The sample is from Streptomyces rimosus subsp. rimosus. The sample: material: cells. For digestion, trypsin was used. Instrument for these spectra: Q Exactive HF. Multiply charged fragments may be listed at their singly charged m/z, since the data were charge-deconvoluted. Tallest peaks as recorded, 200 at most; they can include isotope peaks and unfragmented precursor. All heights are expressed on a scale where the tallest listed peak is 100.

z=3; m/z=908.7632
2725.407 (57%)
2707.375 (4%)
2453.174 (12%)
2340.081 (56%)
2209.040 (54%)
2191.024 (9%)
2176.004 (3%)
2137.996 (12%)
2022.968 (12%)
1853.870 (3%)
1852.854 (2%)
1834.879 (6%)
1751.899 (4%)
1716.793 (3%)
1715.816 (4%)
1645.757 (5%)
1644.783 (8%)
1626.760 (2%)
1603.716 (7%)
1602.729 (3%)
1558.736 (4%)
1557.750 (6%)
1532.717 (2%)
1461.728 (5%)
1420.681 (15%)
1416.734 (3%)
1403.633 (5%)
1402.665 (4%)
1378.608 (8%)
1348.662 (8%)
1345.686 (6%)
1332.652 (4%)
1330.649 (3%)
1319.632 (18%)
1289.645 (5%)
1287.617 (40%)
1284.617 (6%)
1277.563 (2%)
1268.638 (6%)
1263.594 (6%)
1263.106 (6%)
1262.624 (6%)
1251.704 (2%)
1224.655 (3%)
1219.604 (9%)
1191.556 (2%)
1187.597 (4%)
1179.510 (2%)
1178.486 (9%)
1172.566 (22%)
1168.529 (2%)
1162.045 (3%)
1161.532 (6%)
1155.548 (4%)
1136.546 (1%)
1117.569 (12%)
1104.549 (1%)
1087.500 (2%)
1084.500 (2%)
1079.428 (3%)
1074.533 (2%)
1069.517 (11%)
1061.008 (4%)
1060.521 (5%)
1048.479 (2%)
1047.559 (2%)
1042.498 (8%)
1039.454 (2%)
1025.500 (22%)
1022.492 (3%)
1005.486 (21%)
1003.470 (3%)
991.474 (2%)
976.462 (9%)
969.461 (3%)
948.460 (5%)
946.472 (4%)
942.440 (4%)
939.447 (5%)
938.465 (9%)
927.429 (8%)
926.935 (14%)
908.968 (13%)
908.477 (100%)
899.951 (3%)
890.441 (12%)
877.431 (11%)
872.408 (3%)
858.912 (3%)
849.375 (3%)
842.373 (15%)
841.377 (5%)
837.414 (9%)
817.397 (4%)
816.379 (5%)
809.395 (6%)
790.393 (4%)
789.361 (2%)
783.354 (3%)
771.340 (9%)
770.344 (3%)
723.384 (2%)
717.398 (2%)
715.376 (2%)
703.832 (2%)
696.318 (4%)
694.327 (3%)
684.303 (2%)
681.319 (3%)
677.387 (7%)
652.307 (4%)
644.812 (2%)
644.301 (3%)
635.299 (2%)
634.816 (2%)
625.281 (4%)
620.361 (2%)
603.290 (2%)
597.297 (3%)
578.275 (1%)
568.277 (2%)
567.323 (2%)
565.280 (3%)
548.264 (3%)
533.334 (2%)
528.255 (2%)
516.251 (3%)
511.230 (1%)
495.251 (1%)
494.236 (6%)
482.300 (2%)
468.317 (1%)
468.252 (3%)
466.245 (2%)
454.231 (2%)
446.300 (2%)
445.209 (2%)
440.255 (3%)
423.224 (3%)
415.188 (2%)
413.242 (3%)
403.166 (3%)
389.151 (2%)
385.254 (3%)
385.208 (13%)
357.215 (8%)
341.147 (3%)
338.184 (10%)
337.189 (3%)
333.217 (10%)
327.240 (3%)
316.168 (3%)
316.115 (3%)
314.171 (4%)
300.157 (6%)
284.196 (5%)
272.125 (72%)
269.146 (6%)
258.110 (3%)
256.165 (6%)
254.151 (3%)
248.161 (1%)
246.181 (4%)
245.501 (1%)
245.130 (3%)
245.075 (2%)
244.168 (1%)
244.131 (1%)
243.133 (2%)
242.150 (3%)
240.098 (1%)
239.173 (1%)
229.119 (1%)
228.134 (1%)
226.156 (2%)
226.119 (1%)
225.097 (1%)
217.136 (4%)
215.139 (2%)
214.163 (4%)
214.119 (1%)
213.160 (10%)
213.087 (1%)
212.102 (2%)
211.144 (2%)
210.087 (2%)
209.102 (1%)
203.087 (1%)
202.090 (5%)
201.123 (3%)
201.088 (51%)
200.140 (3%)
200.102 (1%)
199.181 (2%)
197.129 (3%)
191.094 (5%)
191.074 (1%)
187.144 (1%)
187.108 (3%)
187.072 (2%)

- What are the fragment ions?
  y2 246.181; y3 333.217; y4 446.300; y5 533.334; y6 620.361; y7 677.387; y8 837.414; y9 938.465; y10 1025.500; y11 1172.566; y12 1319.632; y13 1420.681; y14 1557.750; y15 1644.783; y16 1715.816; y17 1852.854; y17++ 926.935; y18++ 976.462; y19 2022.968; y20 2137.996; y20++ 1069.517; y21 2209.040; y22 2340.081; y23 2453.174; y24++ 1262.624; b2 201.088; b3 272.125; b4 385.208; b5 516.251; b9 872.408; y4-NH3++ 215.139; y11-NH3 1155.548; y11-NH3++ 578.275; y13-H2O 1402.665; y13-NH3 1403.633; y15-H2O 1626.760; y17-H2O 1834.879; y19-NH3++ 1003.470; y20-NH3++ 1061.008; y21-H2O 2191.024; y22-H2O++ 1161.532; b7-H2O 684.303; b10-H2O 991.474; b14-H2O++ 694.327; a3 244.131; a4 357.215; int AD 187.072; int SV 187.108; int SL 201.123; int MA 203.087; int HA 209.102; int SH 225.097; int ADA 258.110; int EAL 314.171; int ALM 316.168; int MADA 389.151; b2 isotope 202.090; y17++ isotope 927.429; y17 isotope 1853.870

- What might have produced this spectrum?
  #1 AEALMADAVHASHTFFSTC(+57.02)GSSLSVK, 0.99

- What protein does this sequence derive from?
  Arginine decarboxylase (speA, A0ABY3ZH06), residues 72 to 97.

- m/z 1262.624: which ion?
  The peak at m/z 1262.624 is y24++: the last 24 residues (ALMADAVHASHTFFSTCGSSLSVK), charge 2+.